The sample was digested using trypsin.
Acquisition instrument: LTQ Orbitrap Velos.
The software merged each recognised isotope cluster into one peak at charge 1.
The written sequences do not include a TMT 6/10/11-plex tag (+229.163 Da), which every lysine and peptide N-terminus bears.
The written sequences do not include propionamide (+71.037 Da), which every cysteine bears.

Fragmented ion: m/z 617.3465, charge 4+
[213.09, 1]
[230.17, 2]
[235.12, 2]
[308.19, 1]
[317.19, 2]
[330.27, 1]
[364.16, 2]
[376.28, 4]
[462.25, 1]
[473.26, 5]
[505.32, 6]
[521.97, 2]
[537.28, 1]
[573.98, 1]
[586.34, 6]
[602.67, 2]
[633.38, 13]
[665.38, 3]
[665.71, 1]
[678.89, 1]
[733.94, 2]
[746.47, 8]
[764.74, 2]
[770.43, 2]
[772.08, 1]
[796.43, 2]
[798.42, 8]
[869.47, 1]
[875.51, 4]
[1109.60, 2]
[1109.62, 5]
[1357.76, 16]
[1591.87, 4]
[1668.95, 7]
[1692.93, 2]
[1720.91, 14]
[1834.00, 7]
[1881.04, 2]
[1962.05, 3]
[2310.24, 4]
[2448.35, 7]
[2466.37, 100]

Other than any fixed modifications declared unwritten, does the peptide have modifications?
The answer is no.

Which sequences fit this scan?
QDLPDAMKPHEIQEK
How sure: high

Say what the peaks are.
213.09 -> int(PD) | 230.17 -> tag ion | 235.12 -> int(PH) | 308.19 -> y3-H2O^2+ | 317.19 -> y3^2+ | 364.16 -> int(PHE) | 376.28 -> y1 | 473.26 -> b2 | 505.32 -> y2 | 586.34 -> b3 | 633.38 -> y3 | 665.38 -> y13^3+ | 733.94 -> y8^2+ | 746.47 -> y4 | 770.43 -> a5 | 796.43 -> b10^2+ | 798.42 -> b5 | 869.47 -> int(PDAMKP) | 875.51 -> y5 | 1109.62 -> y7 | 1357.76 -> b8 | 1591.87 -> b10 | 1668.95 -> y10 | 1692.93 -> a11 | 1720.91 -> b11 | 1834.00 -> b12 | 1881.04 -> y12 | 1962.05 -> b13 | 2466.37 -> precursor

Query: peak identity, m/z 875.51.
You are looking at y5 at m/z 875.51, which corresponds to the last 5 residues (EIQEK), charge 1+.

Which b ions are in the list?
b2, b3, b5, b8, b10, b11, b12 and b13.